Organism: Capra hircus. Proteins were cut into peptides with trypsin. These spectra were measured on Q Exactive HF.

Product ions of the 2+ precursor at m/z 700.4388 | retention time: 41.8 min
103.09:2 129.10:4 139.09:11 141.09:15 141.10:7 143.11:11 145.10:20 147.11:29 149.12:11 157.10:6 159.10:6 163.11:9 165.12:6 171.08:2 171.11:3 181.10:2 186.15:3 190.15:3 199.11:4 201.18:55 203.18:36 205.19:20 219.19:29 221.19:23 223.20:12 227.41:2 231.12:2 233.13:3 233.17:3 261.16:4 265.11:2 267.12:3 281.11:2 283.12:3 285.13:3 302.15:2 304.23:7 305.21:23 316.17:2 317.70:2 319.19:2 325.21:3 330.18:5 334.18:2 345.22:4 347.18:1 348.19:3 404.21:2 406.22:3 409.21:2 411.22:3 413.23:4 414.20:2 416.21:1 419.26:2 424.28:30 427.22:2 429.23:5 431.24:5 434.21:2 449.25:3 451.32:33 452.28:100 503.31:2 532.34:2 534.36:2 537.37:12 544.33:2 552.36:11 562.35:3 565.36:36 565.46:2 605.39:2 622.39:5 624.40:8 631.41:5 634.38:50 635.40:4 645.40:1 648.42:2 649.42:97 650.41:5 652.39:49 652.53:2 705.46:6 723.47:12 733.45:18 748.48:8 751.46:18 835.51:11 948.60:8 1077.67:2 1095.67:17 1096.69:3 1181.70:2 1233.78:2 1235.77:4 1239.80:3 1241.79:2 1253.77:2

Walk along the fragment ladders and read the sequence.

For precursor m/z 700.4388 and charge 2+: neutral mass 1398.863 Da.

Reading the y ions from the C-terminus, with water plus a proton (19.018) as the start:
y1 451.32: +432.30 = K(+304.21)
y2 552.36: +101.04 = T
y3 649.42: +97.06 = P
y4 748.48: +99.06 = V
y5 835.51: +87.03 = S
y6 948.60: +113.09 = L/I
Step from the final y ion to the whole peptide (MH+): 451.27 = F with the terminal +304.21

The b series is read from the N-terminus and starts from a proton (1.007):
b1 452.28: +451.27 = F with the terminal +304.21
b2 565.36: +113.08 = L/I
b3 652.39: +87.03 = S
b4 751.46: +99.07 = V
From the last b ion to the whole peptide (MH+, less water): 630.40 = an open gap

Calculated mass 1398.870 Da; matched peptide [iTRAQ8plex]-FISVPTK[iTRAQ8plex]. The steps do not tell L from I, so the letters chosen there are not shown by the ladders.

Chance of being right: 99%
Identified fragments:
451.32,y1
552.36,y2
649.42,y3
748.48,y4
835.51,y5
948.60,y6
452.28,b1
565.36,b2
652.39,b3
751.46,b4
534.36,y2-H2O
631.41,y3-H2O
634.38,b3-H2O
733.45,b4-H2O
424.28,a1
537.37,a2
624.40,a3
723.47,a4
171.11,internal-PT-CO
181.10,internal-PT-H2O
199.11,internal-PT
305.21,intact tag